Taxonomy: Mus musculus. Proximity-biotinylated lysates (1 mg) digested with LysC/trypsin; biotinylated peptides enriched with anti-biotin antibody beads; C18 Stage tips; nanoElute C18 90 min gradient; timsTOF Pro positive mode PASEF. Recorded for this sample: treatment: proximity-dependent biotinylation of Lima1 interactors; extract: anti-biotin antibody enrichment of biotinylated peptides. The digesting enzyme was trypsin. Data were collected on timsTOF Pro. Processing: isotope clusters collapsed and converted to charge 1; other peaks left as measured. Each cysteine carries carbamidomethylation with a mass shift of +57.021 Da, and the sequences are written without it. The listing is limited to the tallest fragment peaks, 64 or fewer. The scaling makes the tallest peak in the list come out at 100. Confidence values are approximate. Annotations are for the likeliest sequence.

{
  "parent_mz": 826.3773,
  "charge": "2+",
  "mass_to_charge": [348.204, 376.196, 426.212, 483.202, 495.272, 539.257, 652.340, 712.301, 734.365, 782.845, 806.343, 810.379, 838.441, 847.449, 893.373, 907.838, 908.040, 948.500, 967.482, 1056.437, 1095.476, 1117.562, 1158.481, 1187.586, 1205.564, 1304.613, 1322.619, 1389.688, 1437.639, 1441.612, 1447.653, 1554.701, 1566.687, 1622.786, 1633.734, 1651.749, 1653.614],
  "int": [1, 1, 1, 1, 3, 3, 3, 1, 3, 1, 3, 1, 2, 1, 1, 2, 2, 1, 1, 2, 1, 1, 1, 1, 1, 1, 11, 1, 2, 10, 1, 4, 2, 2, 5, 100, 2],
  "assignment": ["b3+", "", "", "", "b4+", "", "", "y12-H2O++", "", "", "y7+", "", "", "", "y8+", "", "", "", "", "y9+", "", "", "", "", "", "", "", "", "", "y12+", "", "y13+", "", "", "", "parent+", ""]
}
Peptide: PLHFTYSSCPEASR, probability 0.90
Modifications: only the fixed ones; Molecular formula: C72H106N20O23S; Calculated monoisotopic mass: 1650.7460 Da; Precursor mass error: -3.6 ppm; Matched intensity: 70%; Organism: Mus musculus; Precursor neutral mass: 1650.740 Da; Residues the ladder does not order: S8-R14